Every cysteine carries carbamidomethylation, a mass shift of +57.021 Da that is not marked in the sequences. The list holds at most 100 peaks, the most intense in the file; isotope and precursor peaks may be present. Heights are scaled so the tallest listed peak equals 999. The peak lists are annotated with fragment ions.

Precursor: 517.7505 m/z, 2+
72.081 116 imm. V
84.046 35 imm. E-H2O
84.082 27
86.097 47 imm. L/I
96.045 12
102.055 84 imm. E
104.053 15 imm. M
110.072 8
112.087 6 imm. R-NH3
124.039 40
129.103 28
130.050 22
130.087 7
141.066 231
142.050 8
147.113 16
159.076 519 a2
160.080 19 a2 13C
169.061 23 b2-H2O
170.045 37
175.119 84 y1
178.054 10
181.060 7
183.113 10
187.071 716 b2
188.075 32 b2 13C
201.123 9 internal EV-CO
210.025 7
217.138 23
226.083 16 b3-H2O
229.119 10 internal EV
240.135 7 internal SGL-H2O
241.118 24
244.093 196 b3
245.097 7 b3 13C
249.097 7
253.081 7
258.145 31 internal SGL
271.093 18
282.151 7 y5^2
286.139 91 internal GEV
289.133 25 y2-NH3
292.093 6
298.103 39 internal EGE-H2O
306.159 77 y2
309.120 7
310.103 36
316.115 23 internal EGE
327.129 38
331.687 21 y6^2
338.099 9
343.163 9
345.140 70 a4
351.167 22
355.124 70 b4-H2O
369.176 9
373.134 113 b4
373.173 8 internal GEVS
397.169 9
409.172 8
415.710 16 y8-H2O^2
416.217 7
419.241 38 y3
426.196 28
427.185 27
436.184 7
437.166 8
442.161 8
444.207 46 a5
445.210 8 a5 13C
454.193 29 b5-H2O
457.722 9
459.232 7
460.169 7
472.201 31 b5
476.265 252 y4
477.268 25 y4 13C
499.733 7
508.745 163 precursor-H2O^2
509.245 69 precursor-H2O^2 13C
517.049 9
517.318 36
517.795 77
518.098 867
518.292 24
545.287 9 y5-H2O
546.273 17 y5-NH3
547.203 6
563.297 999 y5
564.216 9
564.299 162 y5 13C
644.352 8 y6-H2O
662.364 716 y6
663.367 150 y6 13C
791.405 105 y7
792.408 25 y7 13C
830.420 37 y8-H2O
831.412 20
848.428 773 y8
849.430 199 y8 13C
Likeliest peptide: GEGEVSGLMR 99%
Formula: C41H71N13O16S
Precursor error: +0.2 ppm
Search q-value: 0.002
Specificity: one end was not made by the enzyme
Order not shown by the fragments: G1-E2

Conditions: The sample analysed here came from Homo sapiens. Experimental condition: strain: HEK293T; material: cells; genotype: FLAG-KAP1 overexpression. Protease: trypsin. Tandem mass spectra were obtained on Q Exactive by means of HCD fragmentation.